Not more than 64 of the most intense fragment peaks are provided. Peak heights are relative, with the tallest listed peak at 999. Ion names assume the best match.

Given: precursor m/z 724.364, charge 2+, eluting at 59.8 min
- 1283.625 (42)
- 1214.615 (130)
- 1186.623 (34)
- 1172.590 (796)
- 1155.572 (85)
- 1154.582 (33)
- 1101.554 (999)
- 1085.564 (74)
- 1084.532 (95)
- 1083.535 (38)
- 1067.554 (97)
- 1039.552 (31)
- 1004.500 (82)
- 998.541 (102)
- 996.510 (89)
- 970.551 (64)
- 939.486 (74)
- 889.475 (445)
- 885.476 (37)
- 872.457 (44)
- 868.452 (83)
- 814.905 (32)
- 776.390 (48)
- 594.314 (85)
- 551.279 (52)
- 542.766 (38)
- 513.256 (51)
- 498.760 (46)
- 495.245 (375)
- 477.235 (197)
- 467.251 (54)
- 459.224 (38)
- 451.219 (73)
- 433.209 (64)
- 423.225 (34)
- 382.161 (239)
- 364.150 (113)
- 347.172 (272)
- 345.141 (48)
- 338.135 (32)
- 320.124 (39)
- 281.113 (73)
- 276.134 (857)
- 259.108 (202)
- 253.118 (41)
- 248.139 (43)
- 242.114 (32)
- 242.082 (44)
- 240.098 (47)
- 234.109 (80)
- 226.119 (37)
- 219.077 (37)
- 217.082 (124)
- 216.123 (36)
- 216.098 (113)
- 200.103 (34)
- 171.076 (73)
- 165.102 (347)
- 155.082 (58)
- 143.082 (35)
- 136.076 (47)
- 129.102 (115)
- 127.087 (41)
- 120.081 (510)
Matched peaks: y2 = 234.109 | y7 = 776.390 | y8 = 889.475 | y9 = 1004.500 | y10 = 1101.554 | y10^2 = 551.279 | y11 = 1172.590 | b2 = 276.134 | b3 = 347.172 | b9 = 998.541 | b10 = 1085.564 | b11 = 1214.615 | y2-H2O = 216.098 | y2-NH3 = 217.082 | y3-H2O = 345.141 | y10-H2O = 1083.535 | y10-NH3 = 1084.532 | y10-NH3^2 = 542.766 | y11-H2O = 1154.582 | y11-NH3 = 1155.572 | y12-NH3 = 1283.625 | b2-NH3 = 259.108 | b10-H2O = 1067.554 | a2 = 248.139 | a9 = 970.551 | a11 = 1186.623 | int(QA) = 200.103 | immonium F = 120.081
Interpretation: FQAPDLRGISEQS, 99%
Modified residues: none | Monoisotopic mass: 1446.7103 Da | Intensity explained: 66% | Bond coverage: 8 of 12 | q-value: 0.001 | Taxon: Homo sapiens | Residues the ladder does not order: F1-Q2, R7-I9, Q12-S13

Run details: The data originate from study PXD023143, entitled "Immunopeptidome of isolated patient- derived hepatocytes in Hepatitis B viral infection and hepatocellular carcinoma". Source organism: Homo sapiens. Recorded for this sample: extract: HLA-I bound peptides (immunoprecipitation). Digestion: none; peptides measured without protease treatment. Setup: Orbitrap Fusion Lumos, HCD.